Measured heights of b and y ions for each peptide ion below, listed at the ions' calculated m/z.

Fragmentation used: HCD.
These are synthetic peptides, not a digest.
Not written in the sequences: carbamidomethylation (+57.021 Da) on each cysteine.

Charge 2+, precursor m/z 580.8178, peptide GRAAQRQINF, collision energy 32
214.130 40 b2
280.129 40 y2
320.686 60 b6++
384.715 40 b7++
441.257 20 b8++
484.263 40 b5
498.278 80 b9++
876.469 40 y7
947.506 100 y8

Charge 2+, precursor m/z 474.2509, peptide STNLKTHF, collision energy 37
166.086 38 y1
189.087 43 b2
266.648 3 y4++
303.145 100 y2
323.190 9 y5++
380.211 13 y6++
391.711 3 b7++
404.193 64 y3
416.214 6 b4
430.735 11 y7++
532.288 55 y4
645.372 43 y5
759.415 25 y6
782.416 3 b7
860.462 3 y7

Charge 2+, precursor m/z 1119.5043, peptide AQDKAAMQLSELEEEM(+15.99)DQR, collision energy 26
175.119 8 y1
200.103 8 b2
303.178 100 y2
443.225 8 b4
514.262 27 b5
565.240 8 y4
585.299 23 b6
694.282 19 y5
716.340 35 b7
823.325 27 y6
844.398 31 b8
952.368 31 y7
957.482 50 b9
962.443 58 y16++
1019.956 35 y17++
1044.514 12 b10
1065.452 27 y8
1173.557 19 b11
1194.494 12 y9
1281.526 50 y10
1286.641 8 b12
1394.610 27 y11
1522.669 12 y12
1653.709 12 y13
1724.747 8 y14

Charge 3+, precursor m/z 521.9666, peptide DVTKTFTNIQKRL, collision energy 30
215.103 28 b2
288.203 2 y2
316.150 6 b3
329.224 9 y5++
386.245 4 y6++
416.298 17 y3
436.769 6 y7++
510.303 19 y8++
544.357 40 y4
560.827 47 y9++
624.875 34 y10++
657.441 13 y5
675.399 100 y11++
771.484 9 y6
793.409 4 b7
872.531 9 y7
907.452 6 b8
1120.647 6 y9

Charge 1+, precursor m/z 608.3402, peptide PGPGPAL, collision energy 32
132.102 18 y1
155.081 89 b2
252.134 33 b3
300.192 91 y3
309.156 48 b4
357.213 19 y4
406.208 10 b5
454.266 100 y5
477.246 43 b6
511.287 12 y6

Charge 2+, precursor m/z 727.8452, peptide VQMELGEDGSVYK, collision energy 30
147.113 14 y1
228.134 90 b2
310.176 13 y2
359.175 14 b3
409.245 3 y3
484.240 3 y9++
488.217 11 b4
553.298 19 y5
668.325 12 y6
797.368 9 y7
854.389 71 y8
967.473 46 y9
1096.516 35 y10
1227.556 100 y11

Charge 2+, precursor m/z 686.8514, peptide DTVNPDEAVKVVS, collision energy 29
106.050 9 y1
205.118 31 y2
217.082 76 b2
304.187 3 y3
316.150 35 b3
430.193 41 b4
432.282 49 y4
472.258 53 y9++
529.280 19 y10++
531.350 12 y5
535.262 10 b10++
584.796 15 b11++
602.387 10 y6
629.338 15 y12++
634.330 4 b12++
731.430 9 y7
771.316 4 b7
842.353 12 b8
846.457 9 y8
941.421 28 b9
943.509 100 y9
1057.552 29 y10
1069.516 12 b10
1156.621 3 y11
1168.584 38 b11

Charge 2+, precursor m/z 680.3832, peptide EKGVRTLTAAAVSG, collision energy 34
163.071 50 y2
258.145 8 b2
262.140 11 y3
315.166 7 b3
392.737 1 b7++
443.261 4 b8++
478.780 21 b9++
514.298 64 b10++
549.817 66 b11++
570.336 3 b5
599.351 12 b12++
642.867 4 b13++
671.383 2 b6
784.468 7 b7
885.515 4 b8
956.552 16 b9
1027.589 35 b10
1098.627 100 b11
1102.621 6 y12
1197.695 11 b12

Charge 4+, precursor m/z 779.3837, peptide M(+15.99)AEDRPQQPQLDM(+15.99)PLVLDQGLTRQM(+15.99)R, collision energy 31
175.119 22 y1
219.080 26 b2
348.122 11 b3
354.185 11 y5++
422.685 4 b7++
486.714 39 b8++
503.267 48 y8++
514.952 7 y13+++
535.240 11 b9++
563.964 7 y14+++
599.269 17 b10++
617.322 20 y10++
619.250 15 b5
655.812 7 b11++
666.856 22 y11++
715.038 20 y18+++
723.398 17 y12++
771.925 100 y13++
786.843 7 b13++
800.411 7 y20+++
844.362 26 b7
845.442 33 y14++
902.956 30 y15++
959.498 28 y16++
966.152 13 y24+++
972.420 87 b8
1005.526 13 y8
1023.527 54 y17++
1072.054 20 y18++
1310.616 4 b11
1425.643 7 b12

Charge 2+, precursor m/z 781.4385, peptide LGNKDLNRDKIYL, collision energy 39
132.102 10 y1
171.113 49 b2
285.156 27 b3
295.165 83 y2
413.251 22 b4
513.770 24 b9++
528.278 46 b5
536.344 7 y4
577.817 100 b10++
634.359 39 b11++
641.362 12 b6
715.891 15 b12++
724.896 7 y12++
807.472 15 y6
911.506 12 b8
921.515 51 y7
1026.533 51 b9
1034.599 76 y8
1149.626 100 y9
1154.628 80 b10
1267.712 12 b11
1277.721 24 y10
1391.764 10 y11
1448.786 7 y12